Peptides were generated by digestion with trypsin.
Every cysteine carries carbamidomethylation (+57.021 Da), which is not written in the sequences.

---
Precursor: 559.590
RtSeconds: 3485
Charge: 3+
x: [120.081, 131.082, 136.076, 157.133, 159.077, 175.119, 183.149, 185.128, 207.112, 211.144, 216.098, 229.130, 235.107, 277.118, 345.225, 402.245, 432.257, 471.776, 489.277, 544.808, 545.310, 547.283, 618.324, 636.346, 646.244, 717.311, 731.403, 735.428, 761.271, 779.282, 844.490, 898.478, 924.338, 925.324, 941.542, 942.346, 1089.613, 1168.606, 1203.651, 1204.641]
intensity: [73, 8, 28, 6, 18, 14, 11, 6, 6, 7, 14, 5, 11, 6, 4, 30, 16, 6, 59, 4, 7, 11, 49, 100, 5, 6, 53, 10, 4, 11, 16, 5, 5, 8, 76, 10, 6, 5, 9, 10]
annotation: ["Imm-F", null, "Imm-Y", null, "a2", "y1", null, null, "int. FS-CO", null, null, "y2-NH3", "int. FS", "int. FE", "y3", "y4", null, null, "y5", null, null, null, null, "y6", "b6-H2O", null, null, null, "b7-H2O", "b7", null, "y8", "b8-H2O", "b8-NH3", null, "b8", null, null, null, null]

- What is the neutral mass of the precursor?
  Applying (m/z − 1.00728) × 3 yields 1675.748 Da.

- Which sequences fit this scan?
  EGFENSDYVFSGVAR, confident

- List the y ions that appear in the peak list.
  y1, y3, y4, y5, y6 and y8.

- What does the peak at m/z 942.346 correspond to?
  m/z 942.346 corresponds to b8, i.e. the first 8 residues (EGFENSDY), charge 1+.

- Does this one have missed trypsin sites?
  Zero missed sites.

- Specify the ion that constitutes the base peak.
  The identity of the m/z 636.346 peak is y6: the last 6 residues (FSGVAR), charge 1+.